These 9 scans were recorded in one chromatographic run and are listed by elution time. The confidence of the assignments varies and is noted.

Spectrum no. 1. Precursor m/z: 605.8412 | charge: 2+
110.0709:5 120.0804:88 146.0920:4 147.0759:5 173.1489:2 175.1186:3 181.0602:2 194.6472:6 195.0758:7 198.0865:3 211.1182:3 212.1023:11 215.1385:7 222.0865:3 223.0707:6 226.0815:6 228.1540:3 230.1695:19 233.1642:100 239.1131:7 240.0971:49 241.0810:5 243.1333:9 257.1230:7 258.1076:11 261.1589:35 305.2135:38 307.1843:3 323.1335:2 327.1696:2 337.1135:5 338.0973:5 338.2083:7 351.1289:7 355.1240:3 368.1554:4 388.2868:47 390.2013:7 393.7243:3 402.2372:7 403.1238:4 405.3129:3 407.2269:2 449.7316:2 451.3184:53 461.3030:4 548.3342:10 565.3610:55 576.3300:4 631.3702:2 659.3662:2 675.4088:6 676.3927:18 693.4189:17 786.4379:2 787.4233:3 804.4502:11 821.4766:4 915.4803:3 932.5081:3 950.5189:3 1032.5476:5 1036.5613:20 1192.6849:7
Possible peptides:
- FLEQQNK(+304.21) 99%
PTMs: a TMTpro tag on K7
Bonds covered: 5 of 6
Precursor neutral mass: 1209.668 Da
Fragment assignments: [(451.3184, "y1"), (565.3610, "y2"), (693.4189, "y3"), (821.4766, "y4"), (950.5189, "y5"), (261.1589, "b2"), (390.2013, "b3"), (548.3342, "y2-NH3"), (675.4088, "y3-H2O"), (676.3927, "y3-NH3"), (804.4502, "y4-NH3"), (932.5081, "y5-H2O"), (233.1642, "a2"), (215.1385, "int LE-CO"), (240.0971, "int EQ-H2O"), (243.1333, "int LE"), (257.1230, "int QQ"), (258.1076, "int EQ"), (120.0804, "imm F"), (305.2135, "cleaved tag")]

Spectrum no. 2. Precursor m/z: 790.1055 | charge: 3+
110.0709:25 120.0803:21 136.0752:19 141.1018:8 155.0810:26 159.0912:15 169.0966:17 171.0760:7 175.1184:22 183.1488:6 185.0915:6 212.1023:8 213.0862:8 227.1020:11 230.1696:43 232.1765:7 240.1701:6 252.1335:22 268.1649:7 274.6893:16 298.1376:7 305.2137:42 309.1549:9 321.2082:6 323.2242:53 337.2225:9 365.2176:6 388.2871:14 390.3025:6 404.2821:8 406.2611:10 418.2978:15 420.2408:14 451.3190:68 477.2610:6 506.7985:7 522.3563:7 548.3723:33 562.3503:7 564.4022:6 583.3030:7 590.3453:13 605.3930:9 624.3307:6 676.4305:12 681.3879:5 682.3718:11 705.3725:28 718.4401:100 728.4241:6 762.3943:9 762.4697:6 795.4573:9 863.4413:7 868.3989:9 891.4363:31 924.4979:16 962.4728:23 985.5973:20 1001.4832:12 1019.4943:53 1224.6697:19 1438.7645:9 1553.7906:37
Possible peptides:
- (+304.21)-DGIDGEAGPPGLPGLP(+15.99)GPK(+304.21) 75%
Precursor neutral mass: 2367.295 Da
Fragment assignments: [(451.3190, "y1"), (548.3723, "y2"), (274.6893, "y2^2"), (605.3930, "y3"), (718.4401, "y4"), (985.5973, "y7"), (420.2408, "b1"), (477.2610, "b2"), (590.3453, "b3"), (705.3725, "b4"), (762.3943, "b5"), (891.4363, "b6"), (962.4728, "b7"), (1019.4943, "b8"), (1001.4832, "b8-H2O"), (562.3503, "a3"), (863.4413, "a6"), (155.0810, "int GP"), (171.0760, "int P(+15.99)G"), (252.1335, "int GPP"), (268.1649, "int PGL"), (309.1549, "int GPPG"), (365.2176, "int PPGL"), (305.2137, "cleaved tag")]

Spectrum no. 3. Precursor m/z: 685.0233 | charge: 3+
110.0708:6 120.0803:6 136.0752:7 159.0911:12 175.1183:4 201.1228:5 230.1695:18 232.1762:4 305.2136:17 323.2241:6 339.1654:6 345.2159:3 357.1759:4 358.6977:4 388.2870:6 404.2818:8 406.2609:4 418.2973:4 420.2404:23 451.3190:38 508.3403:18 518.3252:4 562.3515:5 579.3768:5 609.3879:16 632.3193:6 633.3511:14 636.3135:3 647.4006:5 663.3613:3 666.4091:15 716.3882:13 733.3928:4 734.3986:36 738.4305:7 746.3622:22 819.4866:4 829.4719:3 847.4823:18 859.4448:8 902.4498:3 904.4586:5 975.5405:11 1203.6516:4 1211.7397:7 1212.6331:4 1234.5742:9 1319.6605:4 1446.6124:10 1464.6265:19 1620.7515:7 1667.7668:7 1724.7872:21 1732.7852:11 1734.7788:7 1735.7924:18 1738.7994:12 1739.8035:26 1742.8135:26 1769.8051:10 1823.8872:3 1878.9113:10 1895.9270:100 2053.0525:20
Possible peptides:
- (+304.21)-TQEAMEAALAMEK(+304.21), carrying a sodium ion in place of a proton (+21.982 Da) at an undetermined site 40%
Precursor neutral mass: 2052.048 Da
Fragment assignments: [(451.3190, "y1"), (1319.6605, "y9"), (406.2609, "b1"), (663.3613, "b3"), (734.3986, "b4"), (562.3515, "y2-H2O"), (716.3882, "b4-H2O"), (2053.0525, "precursor"), (305.2136, "cleaved tag")]

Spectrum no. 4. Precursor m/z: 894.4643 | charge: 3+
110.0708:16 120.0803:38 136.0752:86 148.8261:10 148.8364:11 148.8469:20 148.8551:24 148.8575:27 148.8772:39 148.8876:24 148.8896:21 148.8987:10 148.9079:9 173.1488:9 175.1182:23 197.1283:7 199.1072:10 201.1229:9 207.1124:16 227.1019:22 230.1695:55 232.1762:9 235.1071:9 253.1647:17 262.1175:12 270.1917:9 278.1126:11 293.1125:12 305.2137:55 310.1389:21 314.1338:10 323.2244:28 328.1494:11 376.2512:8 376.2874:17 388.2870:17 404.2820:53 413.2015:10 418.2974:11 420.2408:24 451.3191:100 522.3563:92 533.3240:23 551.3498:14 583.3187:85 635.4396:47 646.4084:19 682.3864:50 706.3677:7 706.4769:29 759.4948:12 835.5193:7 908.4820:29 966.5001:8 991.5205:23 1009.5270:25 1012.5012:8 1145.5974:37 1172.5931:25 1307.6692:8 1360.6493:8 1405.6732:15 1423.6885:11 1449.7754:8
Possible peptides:
- LRPTDVPETYYSFNYEALAK(+304.21) 99%
PTMs: a TMTpro tag on K20
Bonds covered: 11 of 19
Precursor neutral mass: 2680.371 Da
Fragment assignments: [(451.3191, "y1"), (522.3563, "y2"), (635.4396, "y3"), (706.4769, "y4"), (835.5193, "y5"), (270.1917, "b2"), (583.3187, "b5"), (682.3864, "b6"), (908.4820, "b8"), (1009.5270, "b9"), (1172.5931, "b10"), (253.1647, "b2-NH3"), (175.1182, "b3-H2O^2"), (991.5205, "b9-H2O"), (1405.6732, "b12-NH3"), (197.1283, "int VP"), (199.1072, "int PT"), (207.1124, "int SF-CO"), (227.1019, "int PE"), (235.1071, "int SF"), (262.1175, "int FN"), (278.1126, "int NY"), (293.1125, "int YE"), (310.1389, "int PET-H2O"), (314.1338, "int PTD"), (328.1494, "int PET"), (413.2015, "int PTDV"), (120.0803, "imm F"), (136.0752, "imm Y"), (305.2137, "cleaved tag")]

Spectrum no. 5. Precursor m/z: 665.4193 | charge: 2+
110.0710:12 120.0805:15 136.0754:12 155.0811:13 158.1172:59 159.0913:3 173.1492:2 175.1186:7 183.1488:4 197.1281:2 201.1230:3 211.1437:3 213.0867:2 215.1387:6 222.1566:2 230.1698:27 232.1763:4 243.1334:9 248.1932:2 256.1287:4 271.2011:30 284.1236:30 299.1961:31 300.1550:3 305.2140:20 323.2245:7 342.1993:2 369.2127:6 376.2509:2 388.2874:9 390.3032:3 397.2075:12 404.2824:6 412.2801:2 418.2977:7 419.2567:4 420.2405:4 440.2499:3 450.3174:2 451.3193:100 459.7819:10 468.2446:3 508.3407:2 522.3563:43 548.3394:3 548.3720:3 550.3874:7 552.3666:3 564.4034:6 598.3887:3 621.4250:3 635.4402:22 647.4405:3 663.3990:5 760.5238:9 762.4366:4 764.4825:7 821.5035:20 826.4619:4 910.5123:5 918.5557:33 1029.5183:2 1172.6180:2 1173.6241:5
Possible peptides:
- LEVDIPLVK(+304.21) 98%
PTMs: a TMTpro tag on K9
Bonds covered: 5 of 8
Precursor neutral mass: 1328.824 Da
Fragment assignments: [(451.3193, "y1"), (550.3874, "y2"), (760.5238, "y4"), (243.1334, "b2"), (342.1993, "b3"), (762.4366, "b7-H2O"), (215.1387, "a2"), (305.2140, "cleaved tag")]

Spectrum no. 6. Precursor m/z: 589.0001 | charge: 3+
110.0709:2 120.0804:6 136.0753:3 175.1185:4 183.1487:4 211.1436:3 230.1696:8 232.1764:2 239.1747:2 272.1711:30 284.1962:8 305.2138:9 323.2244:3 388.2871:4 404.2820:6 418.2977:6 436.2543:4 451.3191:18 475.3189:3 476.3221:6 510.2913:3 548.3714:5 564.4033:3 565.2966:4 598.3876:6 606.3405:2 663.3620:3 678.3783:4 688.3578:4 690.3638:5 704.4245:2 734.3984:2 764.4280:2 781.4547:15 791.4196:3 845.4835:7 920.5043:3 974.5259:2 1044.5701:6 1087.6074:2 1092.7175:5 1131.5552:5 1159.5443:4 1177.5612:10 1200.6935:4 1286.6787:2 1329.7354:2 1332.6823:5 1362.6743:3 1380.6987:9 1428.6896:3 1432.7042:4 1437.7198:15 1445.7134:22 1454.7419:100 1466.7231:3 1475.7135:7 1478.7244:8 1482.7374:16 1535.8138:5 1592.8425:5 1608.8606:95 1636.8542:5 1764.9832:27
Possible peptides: unassigned
Precursor neutral mass: 1763.978 Da

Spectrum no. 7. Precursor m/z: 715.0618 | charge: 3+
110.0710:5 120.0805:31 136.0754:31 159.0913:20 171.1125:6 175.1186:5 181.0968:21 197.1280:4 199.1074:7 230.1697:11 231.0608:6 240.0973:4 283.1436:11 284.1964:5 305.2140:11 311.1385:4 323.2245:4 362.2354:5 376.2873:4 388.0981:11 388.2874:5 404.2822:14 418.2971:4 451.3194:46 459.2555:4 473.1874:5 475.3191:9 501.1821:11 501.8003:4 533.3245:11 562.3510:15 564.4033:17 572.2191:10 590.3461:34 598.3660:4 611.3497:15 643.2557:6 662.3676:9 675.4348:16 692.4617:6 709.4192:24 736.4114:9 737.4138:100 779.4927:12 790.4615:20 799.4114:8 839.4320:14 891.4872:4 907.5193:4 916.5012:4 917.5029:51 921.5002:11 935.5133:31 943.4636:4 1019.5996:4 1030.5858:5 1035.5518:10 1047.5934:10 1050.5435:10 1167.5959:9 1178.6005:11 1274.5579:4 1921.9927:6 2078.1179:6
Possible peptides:
- (+304.21)-GISLN(+0.98)MEQWSQLK(+304.21) 98%
PTMs: a TMTpro tag on the N-terminus, deamidation on N5 and a TMTpro tag on K13
Bonds covered: 12 of 12
Precursor neutral mass: 2142.164 Da
Fragment assignments: [(451.3194, "y1"), (564.4033, "y2"), (692.4617, "y3"), (779.4927, "y4"), (362.2354, "b1"), (475.3191, "b2"), (562.3510, "b3"), (675.4348, "b4"), (790.4615, "b5"), (921.5002, "b6"), (1050.5435, "b7"), (1178.6005, "b8"), (159.0913, "imm W"), (305.2140, "cleaved tag")]

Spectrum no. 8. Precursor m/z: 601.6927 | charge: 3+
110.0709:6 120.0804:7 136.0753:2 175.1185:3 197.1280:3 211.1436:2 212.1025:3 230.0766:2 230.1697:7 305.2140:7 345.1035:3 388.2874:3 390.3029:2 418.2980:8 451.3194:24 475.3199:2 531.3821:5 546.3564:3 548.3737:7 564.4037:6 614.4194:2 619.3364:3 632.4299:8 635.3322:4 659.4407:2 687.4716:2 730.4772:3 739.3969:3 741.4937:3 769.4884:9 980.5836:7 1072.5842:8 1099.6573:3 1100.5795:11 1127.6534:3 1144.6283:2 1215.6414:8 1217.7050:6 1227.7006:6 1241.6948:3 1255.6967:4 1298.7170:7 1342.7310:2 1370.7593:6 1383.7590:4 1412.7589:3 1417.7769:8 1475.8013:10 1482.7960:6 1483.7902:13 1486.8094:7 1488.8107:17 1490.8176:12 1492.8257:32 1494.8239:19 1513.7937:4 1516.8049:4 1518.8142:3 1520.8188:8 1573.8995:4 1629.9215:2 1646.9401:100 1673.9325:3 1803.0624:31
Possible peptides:
- (+304.21)-GLALALFGGEPK(+304.21) with a sodium ion in place of a proton (+21.982 Da); the site is not settled 40%
Precursor neutral mass: 1802.056 Da
Fragment assignments: [(451.3194, "y1"), (548.3737, "y2"), (1144.6283, "y8"), (475.3199, "b2"), (546.3564, "b3"), (659.4407, "b4"), (730.4772, "b5"), (1255.6967, "b10"), (739.3969, "y4-NH3"), (1227.7006, "a10"), (1803.0624, "precursor"), (120.0804, "imm F"), (305.2140, "cleaved tag")]

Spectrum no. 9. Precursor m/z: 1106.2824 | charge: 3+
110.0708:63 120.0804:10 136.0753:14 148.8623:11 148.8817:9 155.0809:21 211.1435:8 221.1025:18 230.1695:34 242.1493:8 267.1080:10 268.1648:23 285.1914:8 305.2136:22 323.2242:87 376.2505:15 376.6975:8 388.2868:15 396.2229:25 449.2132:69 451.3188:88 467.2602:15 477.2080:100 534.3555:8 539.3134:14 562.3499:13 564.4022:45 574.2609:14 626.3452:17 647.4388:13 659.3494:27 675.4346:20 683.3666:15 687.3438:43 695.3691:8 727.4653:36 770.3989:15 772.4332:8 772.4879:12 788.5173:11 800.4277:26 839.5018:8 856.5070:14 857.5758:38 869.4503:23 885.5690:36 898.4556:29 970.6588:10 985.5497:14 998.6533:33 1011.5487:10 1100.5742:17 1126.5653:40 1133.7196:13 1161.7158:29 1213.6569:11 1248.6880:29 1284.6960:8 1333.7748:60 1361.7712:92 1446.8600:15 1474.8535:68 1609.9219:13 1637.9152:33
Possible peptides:
- (+304.21)-Q(-17.03)VEHPLLSGLLYPGLQALDEEYLK(+304.21) 65%
Precursor neutral mass: 3315.825 Da
Fragment assignments: [(451.3188, "y1"), (564.4022, "y2"), (727.4653, "y3"), (856.5070, "y4"), (985.5497, "y5"), (1100.5742, "y6"), (1213.6569, "y7"), (1284.6960, "y8"), (1248.6880, "b9"), (1361.7712, "b10"), (1474.8535, "b11"), (1637.9152, "b12"), (626.3452, "b3-H2O"), (1333.7748, "a10"), (1446.8600, "a11"), (1609.9219, "a12"), (268.1648, "int PGL"), (396.2229, "int PGLQ"), (467.2602, "int PGLQA"), (110.0708, "imm H"), (136.0753, "imm Y"), (305.2136, "cleaved tag")]

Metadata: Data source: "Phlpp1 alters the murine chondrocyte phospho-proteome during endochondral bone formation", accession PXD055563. Species: Mus musculus. Experimental condition: material: chondrocytes; extract: total protein (unenriched); fraction: 12. Proteins were subjected to digestion with trypsin. The mass spectrometer used for acquisition was Orbitrap Fusion Lumos.